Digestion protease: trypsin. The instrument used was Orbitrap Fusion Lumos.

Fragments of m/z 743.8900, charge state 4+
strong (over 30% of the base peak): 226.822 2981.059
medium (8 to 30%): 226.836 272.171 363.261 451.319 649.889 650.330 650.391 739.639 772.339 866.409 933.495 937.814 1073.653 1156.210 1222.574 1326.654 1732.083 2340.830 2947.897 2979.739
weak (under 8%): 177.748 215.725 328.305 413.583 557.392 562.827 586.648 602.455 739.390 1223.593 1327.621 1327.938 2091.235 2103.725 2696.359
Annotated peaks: y1 +K(+304.21) at 451.319 | y5++ at 649.889 | y10++ at 933.495 | b3 +(+304.21)-TED at 650.330 | b5 +TD at 866.409 | b8 +LQD at 1222.574 | b11-H2O++ at 772.339 | prec-H2O++++ at 739.390 | prec-NH3++++ at 739.639 | y5++ M+1 at 650.391
Candidate: (+304.21)-TEDTDLQDDSHIDK(+304.21)HYK(+304.21), 90%
Theoretical neutral mass: 2971.5345 Da
Neutral mass: 2971.531 Da